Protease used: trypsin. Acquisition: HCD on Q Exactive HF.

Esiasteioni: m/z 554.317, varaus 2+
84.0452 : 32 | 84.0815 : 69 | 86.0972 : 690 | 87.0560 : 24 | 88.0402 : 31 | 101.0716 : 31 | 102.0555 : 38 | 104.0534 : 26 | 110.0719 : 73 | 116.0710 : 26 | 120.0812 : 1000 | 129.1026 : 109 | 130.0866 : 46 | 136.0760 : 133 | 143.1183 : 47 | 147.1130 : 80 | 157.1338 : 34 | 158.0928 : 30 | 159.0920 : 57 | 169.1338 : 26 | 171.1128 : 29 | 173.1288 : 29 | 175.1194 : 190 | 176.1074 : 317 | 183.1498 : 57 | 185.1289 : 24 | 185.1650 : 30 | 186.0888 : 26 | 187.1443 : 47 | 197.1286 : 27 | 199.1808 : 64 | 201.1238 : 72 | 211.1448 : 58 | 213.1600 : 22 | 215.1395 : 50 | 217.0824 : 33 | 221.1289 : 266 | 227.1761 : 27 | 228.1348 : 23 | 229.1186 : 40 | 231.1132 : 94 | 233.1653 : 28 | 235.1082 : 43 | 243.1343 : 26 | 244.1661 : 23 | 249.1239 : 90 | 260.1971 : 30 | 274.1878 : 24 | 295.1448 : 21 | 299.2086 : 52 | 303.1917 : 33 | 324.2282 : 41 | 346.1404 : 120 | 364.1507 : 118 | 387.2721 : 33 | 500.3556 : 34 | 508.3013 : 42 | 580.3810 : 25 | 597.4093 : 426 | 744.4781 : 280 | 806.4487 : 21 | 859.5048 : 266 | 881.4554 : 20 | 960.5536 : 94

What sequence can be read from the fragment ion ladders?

The 2+ precursor at m/z 554.317 corresponds to a neutral mass of 1106.619 Da.

y ladder, starting at 19.018 for water plus a proton, read from the C-terminus:
y1 175.1194: +156.1016 = R
y2 274.1878: +99.0684 = V
y3 387.2721: +113.0843 = L/I
y4 500.3556: +113.0835 = L/I
y5 597.4093: +97.0537 = P
y6 744.4781: +147.0688 = F
y7 859.5048: +115.0267 = D
y8 960.5536: +101.0488 = T
Intact peptide (MH+) less the final y ion: 147.07 = F

b fragments, read from the N-terminus, starting with one proton (1.007):
b2 249.1239: +248.1166 = a gap that fits F + T (order open)
b3 364.1507: +115.0268 = D

Match: FTDFPLLVR, calculated mass 1106.612 Da. The mass differences alone cannot distinguish L from I.

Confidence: 99%
Explained peaks: 120.0812 immonium F, 86.0972 immonium L/I, 597.4093 y(5), 744.4781 y(6), 221.1289 a(2), 859.5048 y(7), 175.1194 y(1), 346.1404 b(3)-18, 364.1507 b(3), 960.5536 y(8), 231.1132 b(2)-18, 249.1239 b(2), 199.1808 internal-LL-28, 211.1448 internal-PL, 183.1498 internal-PL-28, 299.2086 y(5)^2, 324.2282 internal-PLL, 500.3556 y(4), 387.2721 y(3), 217.0824 internal-TD, 88.0402 immonium D, 158.0928 y(1)-17, 185.1650 internal-LV-28, 227.1761 internal-LL, 580.3810 y(5)-17, 274.1878 y(2), 213.1600 internal-LV